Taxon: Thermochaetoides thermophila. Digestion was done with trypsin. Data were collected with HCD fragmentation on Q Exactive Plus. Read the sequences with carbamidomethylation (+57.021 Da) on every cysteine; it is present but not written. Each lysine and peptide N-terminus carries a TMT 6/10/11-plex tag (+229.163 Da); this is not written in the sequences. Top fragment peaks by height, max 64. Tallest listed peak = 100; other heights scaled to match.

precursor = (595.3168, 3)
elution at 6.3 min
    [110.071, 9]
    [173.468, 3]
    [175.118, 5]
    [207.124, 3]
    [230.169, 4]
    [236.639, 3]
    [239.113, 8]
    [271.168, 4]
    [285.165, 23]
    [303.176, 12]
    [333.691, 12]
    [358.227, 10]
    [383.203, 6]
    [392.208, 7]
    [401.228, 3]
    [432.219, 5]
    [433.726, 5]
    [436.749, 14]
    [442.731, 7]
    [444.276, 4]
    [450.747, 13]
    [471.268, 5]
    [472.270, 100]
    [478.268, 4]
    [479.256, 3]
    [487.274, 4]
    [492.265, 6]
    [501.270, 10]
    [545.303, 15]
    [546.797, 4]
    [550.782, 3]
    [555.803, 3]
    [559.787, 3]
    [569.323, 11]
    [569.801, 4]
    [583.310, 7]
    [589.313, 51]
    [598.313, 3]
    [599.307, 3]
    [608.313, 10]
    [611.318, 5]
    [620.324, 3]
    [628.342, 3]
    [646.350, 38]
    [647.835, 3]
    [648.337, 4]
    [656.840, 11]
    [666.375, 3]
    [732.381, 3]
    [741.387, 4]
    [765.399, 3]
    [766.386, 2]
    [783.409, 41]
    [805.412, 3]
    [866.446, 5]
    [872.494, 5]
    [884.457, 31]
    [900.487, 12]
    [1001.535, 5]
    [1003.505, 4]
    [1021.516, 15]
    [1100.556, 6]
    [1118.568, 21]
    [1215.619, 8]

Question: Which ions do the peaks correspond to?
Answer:
175.118: y1 +R
303.176: y3 +AG
432.219: y4 +E
545.303: y5 +L
646.350: y6 +T
783.409: y7 +H
392.208: y7^2
884.457: y8 +T
442.731: y8^2
1021.516: y9 +H
1118.568: y10 +P
559.787: y10^2
1215.619: y11 +P
608.313: y11^2
656.840: y12^2 +P
358.227: b1 +Q
472.270: b2 +N
569.323: b3 +P
666.375: b4 +P
900.487: b6 +PH
450.747: b6^2
1001.535: b7 +T
501.270: b7^2
569.801: b8^2 +H
620.324: b9^2 +T
741.387: b11^2 +LE
805.412: b13^2 +AG
285.165: y3-18
628.342: y6-18
765.399: y7-18
766.386: y7-17
383.203: y7-18^2
866.446: y8-18
433.726: y8-18^2
1003.505: y9-18
1100.556: y10-18
550.782: y10-18^2
599.307: y11-18^2
647.835: y12-18^2
492.265: b7-18^2
611.318: b9-18^2
732.381: b11-18^2
444.276: a2
872.494: a6
589.313: p-18^3
239.113: int(HT)
110.071: imm H
230.169: cleaved tag
648.337: y12-18^2 isotope

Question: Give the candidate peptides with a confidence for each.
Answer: QNPPPHTHTLEAGR - near certain, 99%